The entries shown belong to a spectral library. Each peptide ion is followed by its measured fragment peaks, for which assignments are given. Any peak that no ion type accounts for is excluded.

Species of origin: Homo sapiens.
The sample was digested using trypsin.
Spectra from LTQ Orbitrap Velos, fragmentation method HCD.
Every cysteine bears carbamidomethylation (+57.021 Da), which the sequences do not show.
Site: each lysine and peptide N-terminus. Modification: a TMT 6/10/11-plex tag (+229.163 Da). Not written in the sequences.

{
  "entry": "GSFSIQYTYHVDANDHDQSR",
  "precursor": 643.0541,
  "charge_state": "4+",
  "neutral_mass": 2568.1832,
  "mz": [101.071,110.072,120.081,136.076,158.093,175.119,209.140,215.103,230.171,237.135,245.125,253.094,262.152,273.135,287.192,301.130,321.652,346.230,352.162,372.200,373.183,374.225,390.210,402.178,488.211,493.298,503.284,505.237,521.293,529.219,580.330,590.315,608.325,647.281,693.415,703.399,721.410,757.324,821.472,849.468,871.366,942.404,1040.402,1057.431,1156.500],
  "intensity": [19,100,13,51,5,13,22,3,9,12,3,7,7,10,5,19,5,7,7,4,4,28,34,9,4,25,3,19,44,5,28,25,92,3,14,4,18,5,4,15,9,16,4,25,16],
  "label": ["imm(Q)","imm(H)","imm(F)","imm(Y)","y1-NH3","y1","internal-HV-CO","internal-VD","intact tag","internal-HV","y2-NH3","internal-DH","y2","internal-YH-CO","b1","internal-YH","y5++","a2","internal-HVD","y3-H2O","y3-NH3","b2","y3","internal-TYH","y4-NH3","a3","b3-H2O","y4","b3","y9++","a4","b4-H2O","b4","y11++","a5","b5-H2O","b5","y6","a6","b6","y7","y8","y9-NH3","y9","y10"]
}
Estimated probability: 99%